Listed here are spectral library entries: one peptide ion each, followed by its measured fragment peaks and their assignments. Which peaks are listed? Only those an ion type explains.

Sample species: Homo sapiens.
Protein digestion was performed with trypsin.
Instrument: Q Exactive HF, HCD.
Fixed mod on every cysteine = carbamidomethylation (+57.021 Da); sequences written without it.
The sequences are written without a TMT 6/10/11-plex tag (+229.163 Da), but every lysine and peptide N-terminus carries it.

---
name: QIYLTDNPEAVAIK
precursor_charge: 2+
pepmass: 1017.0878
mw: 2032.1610
MZ: [136.076, 171.113, 199.108, 201.087, 227.103, 230.170, 242.150, 298.140, 330.234, 358.229, 371.193, 376.276, 397.208, 412.182, 443.318, 468.245, 471.313, 489.360, 560.397, 606.381, 634.376, 659.465, 730.502, 747.459, 848.508, 956.597, 963.535, 1077.577]
ab: [6, 5, 8, 6, 12, 100, 4, 12, 30, 87, 4, 51, 4, 4, 18, 5, 39, 22, 29, 9, 44, 9, 8, 18, 6, 11, 20, 14]
label: ["immonium Y", "int AV", "int PE-28", "int EA", "int PE", "cleaved tag", "int AVA", "int PEA", "a(1)", "b(1)", "int EAVA", "y(1)", "int PEAV", "int NPEA", "a(2)", "int PEAVA", "b(2)", "y(2)", "y(3)", "a(3)", "b(3)", "y(4)", "y(5)", "b(4)", "b(5)", "y(7)", "b(6)", "b(7)"]
Confidence in the match: near certain

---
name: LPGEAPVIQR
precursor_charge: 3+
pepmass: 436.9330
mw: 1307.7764
MZ: [155.082, 158.093, 169.134, 175.119, 187.071, 197.129, 230.170, 242.150, 284.124, 286.151, 303.177, 306.695, 310.213, 315.259, 343.254, 399.235, 416.261, 440.307, 497.329, 515.330, 595.356, 598.376, 612.383, 626.371, 669.413, 683.419, 697.408]
ab: [6, 5, 37, 29, 5, 20, 100, 6, 6, 14, 9, 9, 4, 35, 96, 5, 39, 3, 38, 39, 3, 25, 51, 52, 5, 4, 8]
label: ["int PG", "y(1)-17", "int PV-28", "y(1)", "int GE", "int PV", "cleaved tag", "int IQ", "int PGE", "y(2)-17", "y(2)", "y(5)^2", "int PVI", "a(1)", "b(1)", "y(3)-17", "y(3)", "b(2)", "b(3)", "y(4)", "y(5)-17", "a(4)", "y(5)", "b(4)", "a(5)", "y(6)", "b(5)"]
Confidence in the match: near certain

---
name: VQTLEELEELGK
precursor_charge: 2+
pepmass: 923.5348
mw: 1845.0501
MZ: [230.170, 301.243, 329.238, 376.276, 433.297, 457.297, 530.350, 546.381, 558.345, 657.414, 671.428, 675.423, 800.472, 804.467, 901.518, 917.550, 929.514, 1042.598, 1046.593, 1171.642, 1175.634, 1300.683]
ab: [100, 21, 24, 24, 18, 20, 7, 13, 16, 4, 9, 10, 14, 7, 4, 7, 19, 6, 4, 6, 4, 8]
label: ["cleaved tag", "a(1)", "b(1)", "y(1)", "y(2)", "b(2)", "a(3)", "y(3)", "b(3)", "y(4)-18", "b(4)", "y(4)", "b(5)", "y(5)", "a(6)", "y(6)", "b(6)", "b(7)", "y(7)", "b(8)", "y(8)", "b(9)"]
Confidence in the match: near certain